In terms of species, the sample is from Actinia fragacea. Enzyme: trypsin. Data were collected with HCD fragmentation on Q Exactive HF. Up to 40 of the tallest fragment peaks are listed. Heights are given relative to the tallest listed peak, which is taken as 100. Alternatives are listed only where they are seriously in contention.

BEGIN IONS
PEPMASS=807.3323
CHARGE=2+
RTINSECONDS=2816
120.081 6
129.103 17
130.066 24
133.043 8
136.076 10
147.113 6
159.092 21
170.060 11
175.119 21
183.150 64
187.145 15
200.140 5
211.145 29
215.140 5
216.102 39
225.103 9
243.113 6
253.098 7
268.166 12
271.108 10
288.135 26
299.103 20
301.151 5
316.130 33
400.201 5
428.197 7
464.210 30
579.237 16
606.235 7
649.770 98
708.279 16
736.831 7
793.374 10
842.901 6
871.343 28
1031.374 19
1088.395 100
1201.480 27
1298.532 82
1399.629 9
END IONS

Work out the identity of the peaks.
1088.395: y9, 649.770: y11++, 1298.532: y11, 183.150: internal PL-CO, 316.130: b2, 464.210: y4, 211.145: internal PL, 871.343: y7, 1201.480: y10, 288.135: a2, 159.092: W immonium, 175.119: y1, 1031.374: y8, 708.279: y6, 579.237: y5, 268.166: internal PLG, 136.076: Y immonium, 133.043: C(cam) immonium, 428.197: internal PLGC(+57.02)

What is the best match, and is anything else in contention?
{"WEPLGC(+57.02)YEDSSDR": 0.99}

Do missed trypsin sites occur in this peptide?
Missed sites: 0.

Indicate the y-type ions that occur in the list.
y1, y4, y5, y6, y7, y8, y9, y10 and y11.

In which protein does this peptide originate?
Uncharacterized protein LOC116305510 (LOC116305510, A0A6P8IZY8, Actinia tenebrosa), residues 147 to 159; the same sequence is also encoded elsewhere (other genes: 2).